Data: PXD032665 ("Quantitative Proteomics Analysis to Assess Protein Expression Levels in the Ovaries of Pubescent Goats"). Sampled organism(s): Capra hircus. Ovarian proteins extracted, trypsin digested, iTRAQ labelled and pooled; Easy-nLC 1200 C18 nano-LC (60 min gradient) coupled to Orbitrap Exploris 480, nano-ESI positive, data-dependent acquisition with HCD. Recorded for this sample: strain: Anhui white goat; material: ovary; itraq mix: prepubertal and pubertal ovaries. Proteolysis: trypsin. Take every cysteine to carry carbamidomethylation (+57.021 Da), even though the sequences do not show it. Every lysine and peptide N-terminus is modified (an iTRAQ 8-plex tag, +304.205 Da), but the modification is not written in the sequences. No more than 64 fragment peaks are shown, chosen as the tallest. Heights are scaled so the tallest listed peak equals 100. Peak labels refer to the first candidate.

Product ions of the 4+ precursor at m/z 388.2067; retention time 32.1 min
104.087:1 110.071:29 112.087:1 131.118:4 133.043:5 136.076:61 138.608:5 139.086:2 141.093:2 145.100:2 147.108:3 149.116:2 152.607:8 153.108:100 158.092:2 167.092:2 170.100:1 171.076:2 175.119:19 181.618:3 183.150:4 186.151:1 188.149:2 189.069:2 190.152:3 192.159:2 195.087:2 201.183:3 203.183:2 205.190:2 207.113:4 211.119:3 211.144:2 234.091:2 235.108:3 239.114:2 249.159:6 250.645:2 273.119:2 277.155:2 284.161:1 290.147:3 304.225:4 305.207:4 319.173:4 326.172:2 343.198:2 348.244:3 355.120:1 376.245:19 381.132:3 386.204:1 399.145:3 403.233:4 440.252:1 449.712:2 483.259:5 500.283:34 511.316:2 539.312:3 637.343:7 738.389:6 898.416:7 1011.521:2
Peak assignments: 110.07: immonium H | 112.09: immonium R-17 | 133.04: immonium C(cam) | 136.08: immonium Y | 158.09: y1-17 | 175.12: y1 | 183.15: internal PL-28 | 211.12: internal TH-28 | 211.14: internal PL | 239.11: internal TH | 249.16: internal YI-28 | 250.65: y4(2+) | 273.12: y2-17 | 277.16: internal YI | 290.15: y2 | 319.17: y5(2+) | 326.17: internal PLD | 376.25: b1 | 381.13: internal CTH-18 | 386.20: y3-17 | 399.15: internal CTH | 403.23: y3 | 449.71: y7(2+) | 483.26: y4-17 | 500.28: y4 | 511.32: a2 | 539.31: b2 | 637.34: y5 | 738.39: y6 | 898.42: y7 | 1011.52: y8
Rank 1: AYICTHPLDR
ID confidence: very strong
PTMs: only the fixed ones
Chemical formula: C61[13C]7H108N19[15N]O19S
Calculated mass: 1548.8026 Da
Mass error: -3.1 ppm
Bonds covered: 9 of 9
Measured neutral mass: 1548.798 Da
Residues the ladder does not order: none